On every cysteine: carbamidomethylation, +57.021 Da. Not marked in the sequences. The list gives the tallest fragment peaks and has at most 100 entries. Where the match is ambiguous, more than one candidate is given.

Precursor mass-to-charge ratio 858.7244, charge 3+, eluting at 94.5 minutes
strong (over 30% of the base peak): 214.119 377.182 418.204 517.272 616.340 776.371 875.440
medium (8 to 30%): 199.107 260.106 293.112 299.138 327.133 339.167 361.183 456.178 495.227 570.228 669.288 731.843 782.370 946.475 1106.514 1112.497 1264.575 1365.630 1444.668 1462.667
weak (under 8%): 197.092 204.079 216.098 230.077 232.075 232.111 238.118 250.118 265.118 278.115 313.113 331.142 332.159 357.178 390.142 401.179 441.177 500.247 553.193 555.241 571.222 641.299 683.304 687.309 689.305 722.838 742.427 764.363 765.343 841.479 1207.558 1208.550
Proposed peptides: {"VNYYEIDNTPTGTCAVCVVGGER": "99%"}
PTMs: only the fixed ones | Molecular formula: C108H168N30O39S2 | Calculated monoisotopic mass: 2573.1526 Da | Precursor mass error: -0.5 ppm | Bond coverage: 16 of 22 | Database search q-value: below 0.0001 | Measured neutral mass: 2573.151 Da
Fragment matches: b2-NH3 = 197.09, TP internal = 199.11, CA-CO internal = 204.08, b2 = 214.12, NT internal = 216.10, DN internal = 230.08, CA internal = 232.08, VC-CO internal = 232.11, NY-CO internal = 250.12, VC internal = 260.11, YE-CO internal = 265.12, NY internal = 278.12, YE internal = 293.11, YY-CO internal = 299.14, YY internal = 327.13, CAV internal = 331.14, TPTG internal = 357.18, y3 = 361.18, b3 = 377.18, GTCA internal = 390.14, y4-NH3 = 401.18, y4 = 418.20, NYY internal = 441.18, YYE internal = 456.18, y5-NH3 = 500.25, y5 = 517.27, y6 = 616.34, b5 = 669.29, y14-H2O(2+) = 722.84, y14(2+) = 731.84, b6-H2O = 764.36, b6-NH3 = 765.34, y7 = 776.37, b6 = 782.37, y8 = 875.44, y9 = 946.48, y10 = 1106.51, b9 = 1112.50, y11 = 1207.56, y12 = 1264.58, y13 = 1365.63, y14-H2O = 1444.67, y14 = 1462.67

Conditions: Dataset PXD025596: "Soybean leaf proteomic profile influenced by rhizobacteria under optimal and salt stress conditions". Taxonomy: Glycine max. Proteins were subjected to digestion with trypsin. The measurements were made on Q Exactive HF.